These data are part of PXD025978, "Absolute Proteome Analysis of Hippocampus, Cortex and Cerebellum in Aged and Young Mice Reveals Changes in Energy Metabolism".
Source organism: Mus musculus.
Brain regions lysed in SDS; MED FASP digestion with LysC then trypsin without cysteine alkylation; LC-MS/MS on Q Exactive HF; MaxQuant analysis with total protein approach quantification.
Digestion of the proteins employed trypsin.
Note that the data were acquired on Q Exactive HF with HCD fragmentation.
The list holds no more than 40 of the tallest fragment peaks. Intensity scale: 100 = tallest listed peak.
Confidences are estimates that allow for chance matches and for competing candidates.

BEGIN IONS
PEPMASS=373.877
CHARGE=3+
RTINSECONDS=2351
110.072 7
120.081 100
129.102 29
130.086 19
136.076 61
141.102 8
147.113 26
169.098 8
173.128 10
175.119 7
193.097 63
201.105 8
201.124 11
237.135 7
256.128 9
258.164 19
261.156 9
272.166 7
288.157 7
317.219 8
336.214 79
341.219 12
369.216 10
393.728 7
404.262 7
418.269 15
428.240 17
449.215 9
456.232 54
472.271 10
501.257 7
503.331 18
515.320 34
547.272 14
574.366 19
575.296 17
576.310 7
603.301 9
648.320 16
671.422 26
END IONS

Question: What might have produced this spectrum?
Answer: GYLDPAVTRK
Probability: 0.99

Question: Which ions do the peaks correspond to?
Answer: y6++ = 336.21, a2+ = 193.10, Imm-Y = 136.08, y1-H2O+ = 129.10, y1+ = 147.11, y6+ = 671.42, y5+ = 574.37, y1-NH3+ = 130.09, y4+ = 503.33, internal-VT = 201.12, internal-PAVT = 369.22, internal-VT-CO = 173.13, internal-PA-CO = 141.10, internal-PA = 169.10, y7++ = 393.73, y3+ = 404.26

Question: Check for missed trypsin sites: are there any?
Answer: The count is 1, after R9.